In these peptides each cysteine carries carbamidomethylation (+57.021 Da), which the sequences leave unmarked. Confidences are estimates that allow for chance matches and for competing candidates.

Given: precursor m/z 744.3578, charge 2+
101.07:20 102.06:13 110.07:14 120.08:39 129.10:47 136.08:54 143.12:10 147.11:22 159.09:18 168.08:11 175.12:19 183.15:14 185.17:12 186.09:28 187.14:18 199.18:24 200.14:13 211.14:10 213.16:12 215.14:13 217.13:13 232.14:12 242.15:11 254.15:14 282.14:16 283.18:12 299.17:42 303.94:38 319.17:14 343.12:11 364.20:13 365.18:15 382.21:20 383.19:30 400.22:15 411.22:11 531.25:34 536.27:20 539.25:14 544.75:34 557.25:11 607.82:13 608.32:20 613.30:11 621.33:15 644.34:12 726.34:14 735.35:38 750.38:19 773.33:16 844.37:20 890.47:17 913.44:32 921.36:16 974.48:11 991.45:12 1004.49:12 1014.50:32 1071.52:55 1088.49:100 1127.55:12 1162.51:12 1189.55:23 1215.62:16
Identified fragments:
y1 +K	147.11
y3 +TY	411.22
y5 +AM	613.30
y6 +C	773.33
y7 +A	844.37
y8 +F	991.45
y9 +P	1088.49
y9++	544.75
y10 +T	1189.55
b2 +QG	186.09
b3 +L	299.17
b4 +T	400.22
b6 +PF	644.34
y1-H2O	129.10
b2-H2O	168.08
b3-NH3	282.14
b4-H2O	382.21
b4-NH3	383.19
a1	101.07
precursor-H2O++	735.35
LT-CO internal	187.14
LT internal	215.14
imm. F	120.08
imm. Y	136.08
Ranking: {"QGLTPFACAMTYK": "99%"}
Mods: only the fixed ones | Backbone bonds with an ion: 9 of 12 | Protein match: Rabankyrin-5 (Ankfy1, Q810B6) | Species: Mus musculus | Measured neutral mass: 1486.701 Da | Order not shown by the fragments: Q1-G2, A9-M10, T11-Y12
Another precursor seems to contribute: YNHAACFGLQPGCLLPDGSR, charge 3, m/z 745.02; its peaks: y1 175.12, y3 319.17, y5 531.25, b5 557.25, y10 1071.52, b10 1162.51

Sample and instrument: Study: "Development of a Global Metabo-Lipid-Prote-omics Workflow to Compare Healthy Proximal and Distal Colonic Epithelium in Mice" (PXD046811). Source organism: Mus musculus. The sample: genotype: wild type; health: healthy. Digestion enzyme: trypsin. The spectra come from Q Exactive HF-X, and fragmentation was by HCD.